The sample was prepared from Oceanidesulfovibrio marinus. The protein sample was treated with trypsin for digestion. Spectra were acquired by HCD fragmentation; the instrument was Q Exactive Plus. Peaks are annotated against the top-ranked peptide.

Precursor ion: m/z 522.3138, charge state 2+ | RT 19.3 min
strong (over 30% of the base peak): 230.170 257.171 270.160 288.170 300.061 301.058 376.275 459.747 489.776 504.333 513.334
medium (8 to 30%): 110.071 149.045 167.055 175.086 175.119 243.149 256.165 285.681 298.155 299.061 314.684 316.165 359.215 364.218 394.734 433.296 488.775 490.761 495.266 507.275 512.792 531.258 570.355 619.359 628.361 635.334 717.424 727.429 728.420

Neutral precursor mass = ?
Mass (neutral) 1042.613 Da, computed as (m/z − 1.00728) × 2.

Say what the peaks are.
376.275 → y1
513.334 → y2
570.355 → y3
717.424 → y4
359.215 → y4^2
394.734 → y5^2
256.165 → b3
110.071 → imm. H
230.170 → cleaved tag

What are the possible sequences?
AALAFGHK(tmt)
Estimated probability: 99%